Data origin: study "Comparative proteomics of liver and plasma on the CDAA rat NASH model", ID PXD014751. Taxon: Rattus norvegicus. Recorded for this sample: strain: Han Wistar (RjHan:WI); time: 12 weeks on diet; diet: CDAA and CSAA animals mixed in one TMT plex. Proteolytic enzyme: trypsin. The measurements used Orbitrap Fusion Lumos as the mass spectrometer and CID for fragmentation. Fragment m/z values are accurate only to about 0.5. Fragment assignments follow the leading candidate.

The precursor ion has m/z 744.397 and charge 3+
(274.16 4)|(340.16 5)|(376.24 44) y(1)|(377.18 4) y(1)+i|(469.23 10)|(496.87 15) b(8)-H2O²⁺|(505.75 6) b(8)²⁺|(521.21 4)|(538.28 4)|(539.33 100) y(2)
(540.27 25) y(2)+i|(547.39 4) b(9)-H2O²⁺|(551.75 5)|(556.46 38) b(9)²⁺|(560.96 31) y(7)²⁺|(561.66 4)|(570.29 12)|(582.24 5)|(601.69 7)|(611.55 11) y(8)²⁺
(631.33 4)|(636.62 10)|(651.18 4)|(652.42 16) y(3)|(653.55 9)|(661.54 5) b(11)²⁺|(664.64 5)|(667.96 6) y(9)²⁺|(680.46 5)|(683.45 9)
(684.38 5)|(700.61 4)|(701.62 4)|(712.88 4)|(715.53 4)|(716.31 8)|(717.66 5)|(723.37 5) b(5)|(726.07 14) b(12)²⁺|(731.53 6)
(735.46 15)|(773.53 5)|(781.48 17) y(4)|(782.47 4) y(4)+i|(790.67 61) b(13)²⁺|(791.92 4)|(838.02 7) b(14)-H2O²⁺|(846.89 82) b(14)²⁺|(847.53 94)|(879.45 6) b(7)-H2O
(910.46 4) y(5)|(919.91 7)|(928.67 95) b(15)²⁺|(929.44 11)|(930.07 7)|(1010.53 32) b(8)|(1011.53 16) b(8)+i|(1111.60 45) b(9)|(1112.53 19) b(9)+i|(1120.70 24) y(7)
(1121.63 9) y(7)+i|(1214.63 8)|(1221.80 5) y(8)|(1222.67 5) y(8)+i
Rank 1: (tmt)-YGGESSSITPLEELYK(tmt)
Probability correct: 99%
PTMs: a TMT 6/10/11-plex tag on the N-terminus and a TMT 6/10/11-plex tag on K16; Elemental formula: C95[13C]8H161N19[15N]2O33; Share of listed intensity explained: 72%; Backbone bonds with an ion: 9 of 15; Species: Rattus norvegicus